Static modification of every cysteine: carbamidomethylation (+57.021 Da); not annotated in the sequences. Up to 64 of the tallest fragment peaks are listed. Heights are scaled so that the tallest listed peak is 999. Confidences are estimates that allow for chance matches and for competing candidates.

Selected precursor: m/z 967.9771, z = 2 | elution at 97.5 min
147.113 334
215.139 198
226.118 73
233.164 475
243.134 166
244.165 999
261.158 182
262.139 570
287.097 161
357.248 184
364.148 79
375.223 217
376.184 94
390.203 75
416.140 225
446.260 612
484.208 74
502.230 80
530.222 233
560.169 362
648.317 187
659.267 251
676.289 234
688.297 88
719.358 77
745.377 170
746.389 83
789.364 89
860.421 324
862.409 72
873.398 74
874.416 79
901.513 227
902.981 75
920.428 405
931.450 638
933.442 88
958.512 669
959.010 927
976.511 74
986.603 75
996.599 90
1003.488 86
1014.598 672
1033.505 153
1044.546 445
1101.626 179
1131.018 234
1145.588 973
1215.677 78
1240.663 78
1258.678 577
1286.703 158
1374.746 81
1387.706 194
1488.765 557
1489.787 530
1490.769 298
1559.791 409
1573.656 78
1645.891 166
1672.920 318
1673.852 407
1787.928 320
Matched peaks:
y1: 147.113
y2: 244.165
y3: 357.248
y6: 745.377
y7: 860.421
y8: 931.450
y9: 1044.546
y10: 1145.588
y11: 1258.678
y12: 1387.706
y14: 1559.791
b2: 261.158
b3: 376.184
y11-H2O: 1240.663
b5-H2O: 530.222
b6-H2O: 659.267
b8-H2O: 873.398
a2: 233.164
CN[Deamidated]LL internal: 502.230
Rank 1: FLDGDELTLADCN[Deamidated]LLPK (0.99)
PTMs: deamidation on N13 | Theoretical neutral mass: 1933.9343 Da | Precursor error: +2.8 ppm | Backbone bonds with an ion: 12 of 16 | Order taken from the database: F1-L2, G4-D5, C12-L14

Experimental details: Sample species: Homo sapiens. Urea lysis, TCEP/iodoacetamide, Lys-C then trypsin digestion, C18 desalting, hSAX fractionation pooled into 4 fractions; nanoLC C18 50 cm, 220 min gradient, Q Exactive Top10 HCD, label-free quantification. Sample details: strain: NB4; material: cells; medium: RPMI-1640; method: label-free nanoLC-MS/MS, Q Exactive, Top10 HCD. The proteins were cleaved with trypsin. The technique used to fragment the peptides was HCD.